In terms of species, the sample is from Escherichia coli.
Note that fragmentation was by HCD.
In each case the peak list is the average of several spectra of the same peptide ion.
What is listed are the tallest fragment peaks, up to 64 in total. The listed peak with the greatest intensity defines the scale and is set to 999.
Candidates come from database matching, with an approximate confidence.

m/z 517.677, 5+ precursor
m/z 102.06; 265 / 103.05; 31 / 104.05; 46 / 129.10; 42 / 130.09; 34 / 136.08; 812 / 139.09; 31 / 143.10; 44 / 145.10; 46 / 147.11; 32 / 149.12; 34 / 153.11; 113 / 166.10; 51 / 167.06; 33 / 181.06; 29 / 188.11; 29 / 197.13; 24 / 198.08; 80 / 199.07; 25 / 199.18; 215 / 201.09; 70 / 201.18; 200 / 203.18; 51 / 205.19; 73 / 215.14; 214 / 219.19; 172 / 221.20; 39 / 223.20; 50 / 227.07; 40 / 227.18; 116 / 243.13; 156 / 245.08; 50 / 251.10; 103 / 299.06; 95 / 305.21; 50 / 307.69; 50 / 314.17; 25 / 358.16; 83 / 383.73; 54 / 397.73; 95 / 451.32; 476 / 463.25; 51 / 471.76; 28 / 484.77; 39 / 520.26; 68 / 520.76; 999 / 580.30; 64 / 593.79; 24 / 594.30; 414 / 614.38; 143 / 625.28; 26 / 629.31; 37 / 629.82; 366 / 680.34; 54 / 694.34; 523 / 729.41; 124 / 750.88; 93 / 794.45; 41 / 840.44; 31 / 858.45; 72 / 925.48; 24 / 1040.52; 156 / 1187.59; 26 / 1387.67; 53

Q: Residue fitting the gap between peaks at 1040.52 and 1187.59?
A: It works out to 147.07, which fits phenylalanine (F) (residue mass 147.07).

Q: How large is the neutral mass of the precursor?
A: 2583.349 Da, obtained as 5 × (m/z − 1.00728).

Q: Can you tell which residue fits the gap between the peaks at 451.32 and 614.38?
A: gap=163.06; residue=tyrosine (Y); residue mass=163.06

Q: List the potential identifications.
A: (itraq8)-RGFEMDFAELLLEDYK(itraq8)
Conf.: confident, 99%
Runners-up: none found

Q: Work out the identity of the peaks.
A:
451.32	y1
614.38	y2
307.69	y2^2+
729.41	y3
858.45	y4
794.45	b4
397.73	b4^2+
463.25	b5^2+
1040.52	b6
520.76	b6^2+
1187.59	b7
594.30	b7^2+
629.82	b8^2+
1387.67	b9
694.34	b9^2+
750.88	b10^2+
840.44	y4-H2O
199.18	int(LL-CO)
201.09	int(AE)
215.14	int(EL-CO)
227.07	int(ED-H2O)
227.18	int(LL)
243.13	int(EL)
245.08	int(ED)
314.17	int(AEL)
358.16	int(LED)
102.06	imm. E
104.05	imm. M
136.08	imm. Y
305.21	cleaved tag

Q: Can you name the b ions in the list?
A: b4, b5, b6, b7, b8, b9 and b10.

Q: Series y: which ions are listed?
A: y1, y2, y3 and y4.

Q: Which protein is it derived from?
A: Glutamate decarboxylase alpha (gadA, P69908), residues 427 to 442 (other genes whose proteins hold it: 1).